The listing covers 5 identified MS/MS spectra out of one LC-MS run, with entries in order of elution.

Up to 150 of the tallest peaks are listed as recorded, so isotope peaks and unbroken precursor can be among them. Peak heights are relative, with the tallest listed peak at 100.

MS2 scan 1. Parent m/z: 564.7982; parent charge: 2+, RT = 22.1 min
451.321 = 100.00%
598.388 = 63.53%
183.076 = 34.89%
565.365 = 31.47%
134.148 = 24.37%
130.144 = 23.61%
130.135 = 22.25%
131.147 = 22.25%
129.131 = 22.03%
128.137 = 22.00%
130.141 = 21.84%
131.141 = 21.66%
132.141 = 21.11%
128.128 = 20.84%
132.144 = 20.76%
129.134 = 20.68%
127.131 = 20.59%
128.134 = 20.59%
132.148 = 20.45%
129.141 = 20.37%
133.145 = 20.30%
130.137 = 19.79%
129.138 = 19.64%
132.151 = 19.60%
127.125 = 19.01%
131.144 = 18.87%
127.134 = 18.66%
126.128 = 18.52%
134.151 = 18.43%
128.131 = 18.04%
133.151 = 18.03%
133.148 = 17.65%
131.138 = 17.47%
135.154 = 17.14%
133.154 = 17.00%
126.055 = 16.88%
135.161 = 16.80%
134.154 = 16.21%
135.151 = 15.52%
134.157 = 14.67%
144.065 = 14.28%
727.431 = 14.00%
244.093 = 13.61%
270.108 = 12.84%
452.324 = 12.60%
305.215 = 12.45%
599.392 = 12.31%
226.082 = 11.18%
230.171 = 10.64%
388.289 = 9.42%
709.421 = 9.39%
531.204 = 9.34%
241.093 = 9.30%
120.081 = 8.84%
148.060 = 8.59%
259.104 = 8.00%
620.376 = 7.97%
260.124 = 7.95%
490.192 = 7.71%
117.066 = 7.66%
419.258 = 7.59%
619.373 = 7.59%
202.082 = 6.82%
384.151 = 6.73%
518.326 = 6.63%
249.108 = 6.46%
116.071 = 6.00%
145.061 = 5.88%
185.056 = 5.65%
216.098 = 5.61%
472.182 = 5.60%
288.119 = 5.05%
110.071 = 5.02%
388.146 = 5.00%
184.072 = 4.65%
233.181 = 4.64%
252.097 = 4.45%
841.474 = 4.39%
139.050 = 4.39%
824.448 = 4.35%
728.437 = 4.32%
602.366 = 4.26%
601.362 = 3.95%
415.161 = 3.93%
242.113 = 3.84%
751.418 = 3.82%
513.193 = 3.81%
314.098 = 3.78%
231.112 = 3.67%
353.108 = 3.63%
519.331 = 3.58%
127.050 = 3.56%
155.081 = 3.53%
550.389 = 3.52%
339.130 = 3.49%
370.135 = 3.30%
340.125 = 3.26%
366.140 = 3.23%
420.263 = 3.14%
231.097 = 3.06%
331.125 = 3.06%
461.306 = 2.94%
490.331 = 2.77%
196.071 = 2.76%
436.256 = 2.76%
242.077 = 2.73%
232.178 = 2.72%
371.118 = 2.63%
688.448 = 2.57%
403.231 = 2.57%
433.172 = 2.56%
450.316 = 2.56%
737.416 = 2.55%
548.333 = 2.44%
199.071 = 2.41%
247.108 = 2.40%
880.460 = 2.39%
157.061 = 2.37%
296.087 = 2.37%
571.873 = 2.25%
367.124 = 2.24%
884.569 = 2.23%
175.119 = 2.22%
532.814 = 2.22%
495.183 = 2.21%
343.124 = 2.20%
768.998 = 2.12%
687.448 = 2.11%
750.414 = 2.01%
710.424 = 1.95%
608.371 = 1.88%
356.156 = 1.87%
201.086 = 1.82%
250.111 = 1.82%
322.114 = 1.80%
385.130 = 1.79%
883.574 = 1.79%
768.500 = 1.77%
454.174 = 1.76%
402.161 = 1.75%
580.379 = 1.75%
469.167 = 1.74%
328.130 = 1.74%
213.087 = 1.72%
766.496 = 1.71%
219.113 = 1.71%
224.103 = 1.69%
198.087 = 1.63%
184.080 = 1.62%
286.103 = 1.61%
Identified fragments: 451.32 is y1 | 598.39 is y2 | 727.43 is y3 | 841.47 is y4 | 144.07 is b1 | 201.09 is b2 | 288.12 is b3 | 402.16 is b4 | 531.20 is b5 | 580.38 is y2-H2O | 709.42 is y3-H2O | 824.45 is y4-NH3 | 183.08 is b2-H2O | 270.11 is b3-H2O | 384.15 is b4-H2O | 513.19 is b5-H2O | 116.07 is a1 | 260.12 is a3 | 117.07 is internal GS-CO | 127.05 is internal GS-H2O | 145.06 is internal GS | 184.07 is internal SN-H2O | 202.08 is internal SN | 216.10 is internal NE-CO | 226.08 is internal NE-H2O | 241.09 is internal GSN-H2O | 244.09 is internal NE | 259.10 is internal GSN | 331.13 is internal SNE | 388.15 is internal GSNE | 120.08 is immonium F | 305.22 is cleaved tag | 126.13 is reporter ion | 127.13 is reporter ion | 127.13 is reporter ion | 127.13 is reporter ion | 128.13 is reporter ion | 128.13 is reporter ion | 128.13 is reporter ion | 128.14 is reporter ion | 129.13 is reporter ion | 129.13 is reporter ion | 129.14 is reporter ion | 129.14 is reporter ion | 130.14 is reporter ion | 130.14 is reporter ion | 130.14 is reporter ion | 130.14 is reporter ion | 131.14 is reporter ion | 131.14 is reporter ion | 131.14 is reporter ion | 131.15 is reporter ion | 132.14 is reporter ion | 132.14 is reporter ion | 132.15 is reporter ion | 132.15 is reporter ion | 133.15 is reporter ion | 133.15 is reporter ion | 133.15 is reporter ion | 133.15 is reporter ion | 134.15 is reporter ion | 134.15 is reporter ion | 134.15 is reporter ion | 134.16 is reporter ion | 135.15 is reporter ion | 135.15 is reporter ion | 135.16 is reporter ion | 184.08 is b2-H2O M+1 | 452.32 is y1 M+1 | 599.39 is y2 M+1 | 710.42 is y3-H2O M+1 | 728.44 is y3 M+1
Match: (+42.01)-TGSNEFK(+304.21), secure
Mods: acetylation on the N-terminus and a TMTpro tag on K7 | Chemical formula: C43[13C]7H78N10[15N]2O17 | Calculated mass: 1127.5783 Da | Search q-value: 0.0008 | Neutral mass: 1127.582 Da

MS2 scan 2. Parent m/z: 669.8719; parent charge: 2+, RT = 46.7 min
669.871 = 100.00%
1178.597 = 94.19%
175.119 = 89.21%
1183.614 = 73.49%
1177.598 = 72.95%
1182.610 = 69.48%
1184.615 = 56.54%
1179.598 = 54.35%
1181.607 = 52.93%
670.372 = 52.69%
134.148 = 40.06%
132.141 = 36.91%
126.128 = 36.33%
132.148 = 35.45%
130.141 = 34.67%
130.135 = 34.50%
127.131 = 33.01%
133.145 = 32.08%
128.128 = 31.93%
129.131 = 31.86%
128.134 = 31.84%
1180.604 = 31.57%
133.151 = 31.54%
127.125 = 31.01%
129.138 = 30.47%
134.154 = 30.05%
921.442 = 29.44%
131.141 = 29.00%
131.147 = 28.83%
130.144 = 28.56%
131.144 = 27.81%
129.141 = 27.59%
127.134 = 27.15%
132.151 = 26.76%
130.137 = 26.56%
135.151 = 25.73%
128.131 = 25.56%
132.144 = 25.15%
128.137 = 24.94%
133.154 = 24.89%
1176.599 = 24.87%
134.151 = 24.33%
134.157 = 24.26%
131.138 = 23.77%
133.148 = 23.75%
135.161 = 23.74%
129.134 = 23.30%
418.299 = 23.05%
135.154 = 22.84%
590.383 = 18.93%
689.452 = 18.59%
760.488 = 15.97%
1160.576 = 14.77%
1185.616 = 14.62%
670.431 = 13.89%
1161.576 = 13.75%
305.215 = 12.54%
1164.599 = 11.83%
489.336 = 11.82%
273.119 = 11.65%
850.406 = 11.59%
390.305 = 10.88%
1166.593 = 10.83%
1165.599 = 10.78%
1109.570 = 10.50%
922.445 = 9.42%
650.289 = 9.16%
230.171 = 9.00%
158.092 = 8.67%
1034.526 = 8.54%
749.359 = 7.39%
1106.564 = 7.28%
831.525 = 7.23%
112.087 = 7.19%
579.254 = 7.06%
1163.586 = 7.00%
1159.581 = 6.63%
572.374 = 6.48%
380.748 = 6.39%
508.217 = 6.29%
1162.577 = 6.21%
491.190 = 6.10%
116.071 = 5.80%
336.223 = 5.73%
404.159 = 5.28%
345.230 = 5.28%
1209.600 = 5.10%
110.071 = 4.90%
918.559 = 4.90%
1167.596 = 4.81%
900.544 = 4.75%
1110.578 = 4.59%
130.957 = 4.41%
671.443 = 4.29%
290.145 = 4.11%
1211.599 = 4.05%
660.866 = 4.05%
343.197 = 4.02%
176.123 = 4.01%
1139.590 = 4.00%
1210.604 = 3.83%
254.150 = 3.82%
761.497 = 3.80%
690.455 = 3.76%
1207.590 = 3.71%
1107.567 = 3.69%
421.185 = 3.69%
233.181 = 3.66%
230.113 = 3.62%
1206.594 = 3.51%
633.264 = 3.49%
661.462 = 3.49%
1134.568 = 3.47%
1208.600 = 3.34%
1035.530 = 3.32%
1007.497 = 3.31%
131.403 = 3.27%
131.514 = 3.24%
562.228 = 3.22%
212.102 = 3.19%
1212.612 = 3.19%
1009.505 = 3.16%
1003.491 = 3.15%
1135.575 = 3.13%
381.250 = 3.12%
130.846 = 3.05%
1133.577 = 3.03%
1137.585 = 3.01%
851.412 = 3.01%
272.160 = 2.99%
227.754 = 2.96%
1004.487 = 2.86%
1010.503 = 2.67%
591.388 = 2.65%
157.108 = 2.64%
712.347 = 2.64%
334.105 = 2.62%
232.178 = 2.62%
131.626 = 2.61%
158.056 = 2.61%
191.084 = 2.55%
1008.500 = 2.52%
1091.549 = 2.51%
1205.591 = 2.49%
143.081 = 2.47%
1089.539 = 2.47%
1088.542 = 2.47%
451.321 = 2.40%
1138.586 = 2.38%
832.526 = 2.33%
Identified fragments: 175.12 is y1 | 290.15 is y2 | 421.19 is y3 | 508.22 is y4 | 579.25 is y5 | 650.29 is y6 | 749.36 is y7 | 850.41 is y8 | 921.44 is y9 | 418.30 is b1 | 489.34 is b2 | 590.38 is b3 | 689.45 is b4 | 760.49 is b5 | 831.53 is b6 | 918.56 is b7 | 157.11 is y1-H2O | 158.09 is y1-NH3 | 273.12 is y2-NH3 | 404.16 is y3-NH3 | 491.19 is y4-NH3 | 562.23 is y5-NH3 | 633.26 is y6-NH3 | 572.37 is b3-H2O | 900.54 is b7-H2O | 390.31 is a1 | 660.87 is precursor-H2O++ | 669.87 is precursor++ | 212.10 is internal AAS-H2O | 230.11 is internal AAS | 254.15 is internal ATV-H2O | 272.16 is internal ATV | 334.11 is internal SMD | 343.20 is internal ATVA | 112.09 is immonium R-NH3 | 305.22 is cleaved tag | 126.13 is reporter ion | 127.13 is reporter ion | 127.13 is reporter ion | 127.13 is reporter ion | 128.13 is reporter ion | 128.13 is reporter ion | 128.13 is reporter ion | 128.14 is reporter ion | 129.13 is reporter ion | 129.13 is reporter ion | 129.14 is reporter ion | 129.14 is reporter ion | 130.14 is reporter ion | 130.14 is reporter ion | 130.14 is reporter ion | 130.14 is reporter ion | 131.14 is reporter ion | 131.14 is reporter ion | 131.14 is reporter ion | 131.15 is reporter ion | 132.14 is reporter ion | 132.14 is reporter ion | 132.15 is reporter ion | 132.15 is reporter ion | 133.15 is reporter ion | 133.15 is reporter ion | 133.15 is reporter ion | 133.15 is reporter ion | 134.15 is reporter ion | 134.15 is reporter ion | 134.15 is reporter ion | 134.16 is reporter ion | 135.15 is reporter ion | 135.15 is reporter ion | 135.16 is reporter ion | 176.12 is y1 M+1 | 591.39 is b3 M+1 | 670.37 is precursor++ M+1 | 690.46 is b4 M+1 | 761.50 is b5 M+1 | 832.53 is b6 M+1 | 851.41 is y8 M+1 | 922.45 is y9 M+1
Match: (+304.21)-LATVAASMDR, secure
Mods: a TMTpro tag on the N-terminus | Chemical formula: C50[13C]7H100N14[15N]2O18S | Calculated mass: 1337.7298 Da | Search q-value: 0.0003 | Neutral mass: 1337.729 Da

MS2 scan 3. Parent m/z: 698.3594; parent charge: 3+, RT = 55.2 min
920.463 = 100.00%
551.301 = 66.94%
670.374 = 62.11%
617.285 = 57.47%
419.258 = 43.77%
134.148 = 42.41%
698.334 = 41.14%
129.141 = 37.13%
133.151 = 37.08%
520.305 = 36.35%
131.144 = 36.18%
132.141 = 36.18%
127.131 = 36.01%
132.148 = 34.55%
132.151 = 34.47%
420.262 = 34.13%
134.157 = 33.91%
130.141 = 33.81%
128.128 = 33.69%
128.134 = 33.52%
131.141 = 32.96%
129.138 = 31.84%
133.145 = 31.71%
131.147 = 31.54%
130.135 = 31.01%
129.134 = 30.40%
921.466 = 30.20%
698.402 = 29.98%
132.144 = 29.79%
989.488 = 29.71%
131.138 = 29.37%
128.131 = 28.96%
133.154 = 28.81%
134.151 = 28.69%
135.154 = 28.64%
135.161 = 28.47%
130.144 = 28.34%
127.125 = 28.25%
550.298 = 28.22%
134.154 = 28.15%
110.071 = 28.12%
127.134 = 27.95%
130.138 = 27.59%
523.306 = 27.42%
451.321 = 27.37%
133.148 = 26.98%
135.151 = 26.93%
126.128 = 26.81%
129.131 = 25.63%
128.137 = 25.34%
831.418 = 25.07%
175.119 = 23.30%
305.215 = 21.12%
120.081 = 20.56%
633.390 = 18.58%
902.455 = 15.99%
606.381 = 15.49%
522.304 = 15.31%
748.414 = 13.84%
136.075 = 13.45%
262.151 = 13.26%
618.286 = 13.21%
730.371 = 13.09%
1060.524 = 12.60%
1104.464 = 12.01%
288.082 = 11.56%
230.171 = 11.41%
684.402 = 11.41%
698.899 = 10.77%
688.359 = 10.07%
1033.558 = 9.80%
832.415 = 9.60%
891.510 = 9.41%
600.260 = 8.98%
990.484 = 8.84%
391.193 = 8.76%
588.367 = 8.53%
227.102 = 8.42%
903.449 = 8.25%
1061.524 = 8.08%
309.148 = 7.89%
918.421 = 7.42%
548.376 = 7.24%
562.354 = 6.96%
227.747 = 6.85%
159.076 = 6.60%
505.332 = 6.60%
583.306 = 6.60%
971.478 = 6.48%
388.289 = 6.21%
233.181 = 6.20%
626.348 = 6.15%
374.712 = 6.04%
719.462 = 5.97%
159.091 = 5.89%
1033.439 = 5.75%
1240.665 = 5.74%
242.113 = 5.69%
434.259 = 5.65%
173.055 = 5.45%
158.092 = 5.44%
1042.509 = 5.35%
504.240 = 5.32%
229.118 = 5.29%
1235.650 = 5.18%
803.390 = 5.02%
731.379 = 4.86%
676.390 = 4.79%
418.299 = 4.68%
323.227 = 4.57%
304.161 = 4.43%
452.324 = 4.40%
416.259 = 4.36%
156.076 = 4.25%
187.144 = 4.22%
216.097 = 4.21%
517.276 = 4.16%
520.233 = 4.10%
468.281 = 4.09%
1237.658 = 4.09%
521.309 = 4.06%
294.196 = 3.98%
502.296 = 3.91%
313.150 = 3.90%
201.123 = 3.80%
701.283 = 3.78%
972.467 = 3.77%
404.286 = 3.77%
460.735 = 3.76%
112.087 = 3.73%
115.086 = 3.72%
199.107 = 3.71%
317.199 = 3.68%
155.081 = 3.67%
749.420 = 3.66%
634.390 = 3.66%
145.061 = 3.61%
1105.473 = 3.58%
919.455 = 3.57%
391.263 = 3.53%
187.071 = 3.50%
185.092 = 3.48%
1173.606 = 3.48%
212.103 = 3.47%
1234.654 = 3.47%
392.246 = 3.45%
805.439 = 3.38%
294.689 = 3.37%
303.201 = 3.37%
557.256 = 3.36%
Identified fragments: 175.12 is y1 | 304.16 is y2 | 504.24 is y4 | 688.36 is y6 | 803.39 is y7 | 918.42 is y8 | 1033.44 is y9 | 1104.46 is y10 | 392.25 is b1 | 505.33 is b2 | 606.38 is b3 | 719.46 is b4 | 158.09 is y1-NH3 | 588.37 is b3-H2O | 112.09 is immonium R-NH3 | 305.22 is cleaved tag | 126.13 is reporter ion | 127.13 is reporter ion | 127.13 is reporter ion | 127.13 is reporter ion | 128.13 is reporter ion | 128.13 is reporter ion | 128.13 is reporter ion | 128.14 is reporter ion | 129.13 is reporter ion | 129.13 is reporter ion | 129.14 is reporter ion | 129.14 is reporter ion | 130.14 is reporter ion | 130.14 is reporter ion | 130.14 is reporter ion | 130.14 is reporter ion | 131.14 is reporter ion | 131.14 is reporter ion | 131.14 is reporter ion | 131.15 is reporter ion | 132.14 is reporter ion | 132.14 is reporter ion | 132.15 is reporter ion | 132.15 is reporter ion | 133.15 is reporter ion | 133.15 is reporter ion | 133.15 is reporter ion | 133.15 is reporter ion | 134.15 is reporter ion | 134.15 is reporter ion | 134.15 is reporter ion | 134.16 is reporter ion | 135.15 is reporter ion | 135.15 is reporter ion | 135.16 is reporter ion | 1105.47 is y10 M+1
Match: (+304.21)-SLTINGVADDDALAEER, probable
Mods: a TMTpro tag on the N-terminus | Chemical formula: C81[13C]7H146N22[15N]2O34 | Calculated mass: 2092.0609 Da | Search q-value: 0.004 | Neutral mass: 2092.056 Da

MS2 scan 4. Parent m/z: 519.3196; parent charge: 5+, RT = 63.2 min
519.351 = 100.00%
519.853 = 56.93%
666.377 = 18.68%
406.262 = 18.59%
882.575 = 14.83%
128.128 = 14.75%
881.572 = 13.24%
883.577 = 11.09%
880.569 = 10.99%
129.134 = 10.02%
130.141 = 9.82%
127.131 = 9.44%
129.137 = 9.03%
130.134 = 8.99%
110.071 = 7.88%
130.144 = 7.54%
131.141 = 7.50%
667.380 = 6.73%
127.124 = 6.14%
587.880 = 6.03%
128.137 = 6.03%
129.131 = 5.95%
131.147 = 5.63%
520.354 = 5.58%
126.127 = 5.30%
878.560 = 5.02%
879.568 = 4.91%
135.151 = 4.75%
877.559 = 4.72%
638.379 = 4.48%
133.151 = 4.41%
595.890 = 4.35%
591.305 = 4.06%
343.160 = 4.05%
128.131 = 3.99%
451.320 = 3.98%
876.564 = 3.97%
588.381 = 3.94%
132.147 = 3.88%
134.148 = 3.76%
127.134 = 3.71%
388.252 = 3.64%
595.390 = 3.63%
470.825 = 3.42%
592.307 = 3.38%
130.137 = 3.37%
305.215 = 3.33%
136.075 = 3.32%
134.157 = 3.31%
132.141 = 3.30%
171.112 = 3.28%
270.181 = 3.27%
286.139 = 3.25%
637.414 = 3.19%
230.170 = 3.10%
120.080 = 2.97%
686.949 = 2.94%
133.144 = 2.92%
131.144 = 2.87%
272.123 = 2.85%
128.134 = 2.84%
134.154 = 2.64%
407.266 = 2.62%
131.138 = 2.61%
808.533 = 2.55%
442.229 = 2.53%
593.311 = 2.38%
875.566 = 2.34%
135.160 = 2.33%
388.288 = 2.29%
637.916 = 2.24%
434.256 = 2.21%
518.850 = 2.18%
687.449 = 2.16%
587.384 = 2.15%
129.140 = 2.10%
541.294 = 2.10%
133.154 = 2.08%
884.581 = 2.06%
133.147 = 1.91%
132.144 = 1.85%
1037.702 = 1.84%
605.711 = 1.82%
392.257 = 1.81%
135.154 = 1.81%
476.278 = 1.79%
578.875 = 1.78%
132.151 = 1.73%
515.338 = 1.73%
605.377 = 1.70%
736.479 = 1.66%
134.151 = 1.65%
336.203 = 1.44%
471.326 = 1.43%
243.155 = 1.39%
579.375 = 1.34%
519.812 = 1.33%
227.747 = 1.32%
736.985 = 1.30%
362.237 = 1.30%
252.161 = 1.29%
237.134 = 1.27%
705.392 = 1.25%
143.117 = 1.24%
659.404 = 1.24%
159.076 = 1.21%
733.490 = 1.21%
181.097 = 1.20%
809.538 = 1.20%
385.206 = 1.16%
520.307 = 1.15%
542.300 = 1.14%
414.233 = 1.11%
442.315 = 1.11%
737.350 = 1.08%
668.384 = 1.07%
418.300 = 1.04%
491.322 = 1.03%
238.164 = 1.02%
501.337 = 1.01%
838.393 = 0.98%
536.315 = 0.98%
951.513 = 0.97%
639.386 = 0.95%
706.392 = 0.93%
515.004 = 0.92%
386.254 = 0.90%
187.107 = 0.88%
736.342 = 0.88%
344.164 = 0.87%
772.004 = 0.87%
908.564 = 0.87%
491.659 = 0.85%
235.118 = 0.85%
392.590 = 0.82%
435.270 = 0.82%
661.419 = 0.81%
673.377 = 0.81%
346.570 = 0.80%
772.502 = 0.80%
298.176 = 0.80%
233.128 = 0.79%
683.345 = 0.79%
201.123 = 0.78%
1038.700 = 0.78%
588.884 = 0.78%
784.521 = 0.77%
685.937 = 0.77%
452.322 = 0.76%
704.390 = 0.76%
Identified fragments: 451.32 is y1 | 442.32 is y2++ | 470.83 is y3++ | 1037.70 is y4 | 346.57 is y4+++ | 587.88 is y5++ | 392.26 is y5+++ | 637.41 is y6++ | 686.95 is y7++ | 736.48 is y8++ | 491.32 is y8+++ | 772.00 is y9++ | 515.00 is y9+++ | 605.38 is y12+++ | 406.26 is b1 | 666.38 is b3 | 951.51 is b6 | 638.38 is a3 | 270.18 is internal VAV | 272.12 is internal GDV | 286.14 is internal LGD | 336.20 is internal VVH | 343.16 is internal GDVA | 385.21 is internal LGDV | 435.27 is internal VVVH | 587.38 is internal PGK(+304.21) | 110.07 is immonium H | 136.08 is immonium Y | 305.22 is cleaved tag | 126.13 is reporter ion | 127.12 is reporter ion | 127.13 is reporter ion | 127.13 is reporter ion | 128.13 is reporter ion | 128.13 is reporter ion | 128.13 is reporter ion | 128.14 is reporter ion | 129.13 is reporter ion | 129.13 is reporter ion | 129.14 is reporter ion | 129.14 is reporter ion | 130.13 is reporter ion | 130.14 is reporter ion | 130.14 is reporter ion | 130.14 is reporter ion | 131.14 is reporter ion | 131.14 is reporter ion | 131.14 is reporter ion | 131.15 is reporter ion | 132.14 is reporter ion | 132.14 is reporter ion | 132.15 is reporter ion | 132.15 is reporter ion | 133.14 is reporter ion | 133.15 is reporter ion | 133.15 is reporter ion | 133.15 is reporter ion | 134.15 is reporter ion | 134.15 is reporter ion | 134.15 is reporter ion | 134.16 is reporter ion | 135.15 is reporter ion | 135.15 is reporter ion | 135.16 is reporter ion | 344.16 is internal GDVA M+1 | 392.59 is y5+++ M+1 | 407.27 is b1 M+1 | 452.32 is y1 M+1 | 471.33 is y3++ M+1 | 491.66 is y8+++ M+1 | 588.38 is y5++ M+1 | 588.88 is y5++ M+2 | 605.71 is y12+++ M+1 | 637.92 is y6++ M+1 | 639.39 is a3 M+1 | 667.38 is b3 M+1 | 668.38 is b3 M+2 | 687.45 is y7++ M+1 | 736.99 is y8++ M+1 | 772.50 is y9++ M+1 | 1038.70 is y4 M+1
Match: (+304.21)-TPYLGDVAVVVHPGK(+304.21)K(+304.21), secure
Mods: a TMTpro tag on the N-terminus, a TMTpro tag on K15 and a TMTpro tag on K16 | Chemical formula: C102[13C]21H201N23[15N]6O30 | Calculated mass: 2591.5621 Da | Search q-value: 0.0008 | Neutral mass: 2591.562 Da

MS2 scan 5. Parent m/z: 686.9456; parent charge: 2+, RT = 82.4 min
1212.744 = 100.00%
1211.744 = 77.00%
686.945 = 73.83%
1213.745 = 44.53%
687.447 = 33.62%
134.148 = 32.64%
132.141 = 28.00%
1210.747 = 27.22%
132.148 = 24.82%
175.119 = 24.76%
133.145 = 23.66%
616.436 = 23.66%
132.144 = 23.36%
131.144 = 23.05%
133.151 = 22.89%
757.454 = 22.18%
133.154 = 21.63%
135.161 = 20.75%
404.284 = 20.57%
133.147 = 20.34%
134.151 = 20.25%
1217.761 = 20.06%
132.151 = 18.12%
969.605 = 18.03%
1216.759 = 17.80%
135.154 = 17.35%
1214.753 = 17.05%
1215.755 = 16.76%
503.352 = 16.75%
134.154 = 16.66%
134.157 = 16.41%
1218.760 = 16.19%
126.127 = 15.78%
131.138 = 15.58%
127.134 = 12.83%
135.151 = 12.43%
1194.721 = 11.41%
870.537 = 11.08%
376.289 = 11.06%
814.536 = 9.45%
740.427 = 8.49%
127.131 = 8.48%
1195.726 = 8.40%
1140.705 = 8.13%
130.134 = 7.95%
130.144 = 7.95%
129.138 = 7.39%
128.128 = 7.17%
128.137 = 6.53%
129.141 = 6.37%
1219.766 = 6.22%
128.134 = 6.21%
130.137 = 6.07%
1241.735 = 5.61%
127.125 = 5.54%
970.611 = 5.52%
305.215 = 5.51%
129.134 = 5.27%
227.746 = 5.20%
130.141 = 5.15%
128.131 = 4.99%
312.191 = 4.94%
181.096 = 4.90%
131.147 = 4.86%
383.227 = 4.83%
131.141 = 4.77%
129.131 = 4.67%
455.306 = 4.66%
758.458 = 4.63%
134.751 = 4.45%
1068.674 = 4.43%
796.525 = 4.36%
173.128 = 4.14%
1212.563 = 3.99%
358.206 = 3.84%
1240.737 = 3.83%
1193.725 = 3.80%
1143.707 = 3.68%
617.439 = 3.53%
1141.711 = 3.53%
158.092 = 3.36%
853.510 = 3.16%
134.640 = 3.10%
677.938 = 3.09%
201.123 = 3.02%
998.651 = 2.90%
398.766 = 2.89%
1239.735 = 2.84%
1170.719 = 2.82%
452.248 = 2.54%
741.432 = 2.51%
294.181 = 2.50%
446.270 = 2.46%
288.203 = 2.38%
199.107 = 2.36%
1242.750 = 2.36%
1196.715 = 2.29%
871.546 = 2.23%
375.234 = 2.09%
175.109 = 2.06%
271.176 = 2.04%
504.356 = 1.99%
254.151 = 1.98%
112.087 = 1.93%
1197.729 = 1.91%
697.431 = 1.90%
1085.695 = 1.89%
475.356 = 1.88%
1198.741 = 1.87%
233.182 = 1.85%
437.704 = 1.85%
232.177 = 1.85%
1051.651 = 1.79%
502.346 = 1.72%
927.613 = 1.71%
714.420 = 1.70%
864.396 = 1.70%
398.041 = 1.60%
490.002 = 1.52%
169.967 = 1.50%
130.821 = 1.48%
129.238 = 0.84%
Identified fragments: 175.12 is y1 | 288.20 is y2 | 375.23 is y3 | 446.27 is y4 | 757.45 is y7 | 870.54 is y8 | 969.61 is y9 | 404.28 is b1 | 503.35 is b2 | 616.44 is b3 | 814.54 is b5 | 927.61 is b6 | 998.65 is b7 | 1085.70 is b8 | 158.09 is y1-NH3 | 271.18 is y2-NH3 | 358.21 is y3-NH3 | 740.43 is y7-NH3 | 853.51 is y8-NH3 | 796.53 is b5-H2O | 376.29 is a1 | 475.36 is a2 | 677.94 is precursor-H2O++ | 686.95 is precursor++ | 294.18 is internal LPT-H2O | 312.19 is internal LPT | 383.23 is internal PTLA | 112.09 is immonium R-NH3 | 305.22 is cleaved tag | 126.13 is reporter ion | 127.13 is reporter ion | 127.13 is reporter ion | 127.13 is reporter ion | 128.13 is reporter ion | 128.13 is reporter ion | 128.13 is reporter ion | 128.14 is reporter ion | 129.13 is reporter ion | 129.13 is reporter ion | 129.14 is reporter ion | 129.14 is reporter ion | 130.13 is reporter ion | 130.14 is reporter ion | 130.14 is reporter ion | 130.14 is reporter ion | 131.14 is reporter ion | 131.14 is reporter ion | 131.14 is reporter ion | 131.15 is reporter ion | 132.14 is reporter ion | 132.14 is reporter ion | 132.15 is reporter ion | 132.15 is reporter ion | 133.15 is reporter ion | 133.15 is reporter ion | 133.15 is reporter ion | 133.15 is reporter ion | 134.15 is reporter ion | 134.15 is reporter ion | 134.15 is reporter ion | 134.16 is reporter ion | 135.15 is reporter ion | 135.15 is reporter ion | 135.16 is reporter ion | 504.36 is b2 M+1 | 617.44 is b3 M+1 | 687.45 is precursor++ M+1 | 741.43 is y7-NH3 M+1 | 758.46 is y7 M+1 | 871.55 is y8 M+1 | 970.61 is y9 M+1
Match: (+304.21)-VVLPTLASLR, secure
Mods: a TMTpro tag on the N-terminus | Chemical formula: C57[13C]7H114N14[15N]2O16 | Calculated mass: 1371.8774 Da | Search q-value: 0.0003 | Neutral mass: 1371.877 Da

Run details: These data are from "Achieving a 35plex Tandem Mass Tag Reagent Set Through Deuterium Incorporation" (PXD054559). Species: Homo sapiens. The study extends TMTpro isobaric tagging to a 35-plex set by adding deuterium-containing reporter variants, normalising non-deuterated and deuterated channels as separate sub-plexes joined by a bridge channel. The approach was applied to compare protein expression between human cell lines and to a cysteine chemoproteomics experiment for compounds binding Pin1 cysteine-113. Conditions of this sample: material: cells. Proteolysis was carried out with trypsin. Fragmentation type: HCD.